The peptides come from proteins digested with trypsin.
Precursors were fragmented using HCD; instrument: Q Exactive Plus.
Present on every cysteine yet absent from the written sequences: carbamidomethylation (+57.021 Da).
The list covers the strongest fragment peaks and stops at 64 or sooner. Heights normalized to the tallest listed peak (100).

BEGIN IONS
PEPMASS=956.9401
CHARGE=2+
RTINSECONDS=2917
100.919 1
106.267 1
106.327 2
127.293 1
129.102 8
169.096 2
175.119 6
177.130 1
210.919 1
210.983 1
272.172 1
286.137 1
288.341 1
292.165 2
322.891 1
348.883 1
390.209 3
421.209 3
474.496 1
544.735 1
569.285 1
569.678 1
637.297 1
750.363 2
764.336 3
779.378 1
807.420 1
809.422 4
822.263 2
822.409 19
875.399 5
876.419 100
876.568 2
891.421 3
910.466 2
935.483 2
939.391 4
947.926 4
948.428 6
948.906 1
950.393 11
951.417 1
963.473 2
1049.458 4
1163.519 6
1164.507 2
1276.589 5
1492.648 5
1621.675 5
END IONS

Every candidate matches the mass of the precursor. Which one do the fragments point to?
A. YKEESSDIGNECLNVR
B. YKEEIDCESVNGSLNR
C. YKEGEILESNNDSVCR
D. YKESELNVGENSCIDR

D, peptide YKESELNVGENSCIDR.

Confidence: 99%
Annotated peaks:
* 175.119 = y1
* 764.336 = y6
* 950.393 = y8
* 1049.458 = y9
* 1163.519 = y10
* 1276.589 = y11
* 1492.648 = y13
* 875.399 = y15++
* 292.165 = b2
* 421.209 = b3
* 750.363 = b6
* 963.473 = b8
* 935.483 = a8
* 947.926 = p-H2O++
* 948.428 = p-NH3++
* 286.137 = internal-VGE